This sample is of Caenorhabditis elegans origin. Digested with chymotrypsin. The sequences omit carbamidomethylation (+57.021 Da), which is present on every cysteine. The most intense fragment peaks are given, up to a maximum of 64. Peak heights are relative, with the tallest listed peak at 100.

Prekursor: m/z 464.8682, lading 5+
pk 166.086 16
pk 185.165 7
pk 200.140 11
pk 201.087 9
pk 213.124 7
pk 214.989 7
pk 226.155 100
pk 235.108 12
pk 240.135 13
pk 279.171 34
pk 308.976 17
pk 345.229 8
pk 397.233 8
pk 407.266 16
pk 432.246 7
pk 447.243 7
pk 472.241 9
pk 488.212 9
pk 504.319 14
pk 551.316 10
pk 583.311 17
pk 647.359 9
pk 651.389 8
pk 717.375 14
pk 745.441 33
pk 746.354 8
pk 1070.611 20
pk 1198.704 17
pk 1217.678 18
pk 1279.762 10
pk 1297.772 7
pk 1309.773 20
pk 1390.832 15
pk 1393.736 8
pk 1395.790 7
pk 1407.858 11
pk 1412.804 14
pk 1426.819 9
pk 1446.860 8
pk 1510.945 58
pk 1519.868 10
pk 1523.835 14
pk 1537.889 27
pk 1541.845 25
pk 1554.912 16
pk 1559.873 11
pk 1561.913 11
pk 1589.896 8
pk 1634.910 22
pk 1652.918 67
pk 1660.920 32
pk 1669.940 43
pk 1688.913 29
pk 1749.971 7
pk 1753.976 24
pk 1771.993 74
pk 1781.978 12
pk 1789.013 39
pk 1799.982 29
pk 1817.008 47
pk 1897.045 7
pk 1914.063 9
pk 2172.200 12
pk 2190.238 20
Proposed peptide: KEKVDRRTGKKVEDFPKFL (prob. 90%)
PTMs: none
Elemental formula: C105H174N30O29
Theoretical neutral mass: 2319.3063 Da
Bond coverage: 7 of 18
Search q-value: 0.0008
Peak annotations:
- 240.135: b2-H2O
- 279.171: y2
- 407.266: y3
- 472.241: internal-EKVD
- 504.319: y4
- 583.311: b5-NH3
- 651.389: y5
- 1070.611: b9
- 1198.704: b10
- 1309.773: b11-NH3
- 1407.858: b12-H2O
- 1537.889: b13-NH3
- 1554.912: b13
- 1652.918: b14-NH3
- 1669.940: b14
- 1789.013: a15
- 1799.982: b15-NH3
- 1817.008: b15
- 1897.045: b16-NH3
- 1914.063: b16
- 2172.200: b18-NH3